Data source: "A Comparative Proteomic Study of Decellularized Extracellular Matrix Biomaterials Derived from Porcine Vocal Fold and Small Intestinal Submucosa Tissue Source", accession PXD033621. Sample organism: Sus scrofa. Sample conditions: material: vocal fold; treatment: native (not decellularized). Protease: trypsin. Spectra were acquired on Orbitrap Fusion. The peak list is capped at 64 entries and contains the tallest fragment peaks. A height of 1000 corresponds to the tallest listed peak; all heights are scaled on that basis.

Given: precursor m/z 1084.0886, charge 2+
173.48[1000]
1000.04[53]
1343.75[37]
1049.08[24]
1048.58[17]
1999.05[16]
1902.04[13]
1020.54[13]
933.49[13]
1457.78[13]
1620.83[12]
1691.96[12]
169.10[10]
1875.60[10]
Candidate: APPPIAYNPLLSPFFPQAAR
Estimated probability: 90%
Modified residues: none
Calculated monoisotopic mass: 2166.1626 Da
Share of listed intensity explained: 18%
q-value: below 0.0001
Neutral mass: 2166.163 Da
Residues the ladder does not order: P4-A6, P9-L11, P13-R20
Fragment matches:
ion	m/z
y8	933.49
y9	1020.54
y12	1343.75
y13	1457.78
y14	1620.83
y17	1902.04
y18	1999.05
y18++	1000.04
y19++	1048.58
b2	169.10
y19++ iso1	1049.08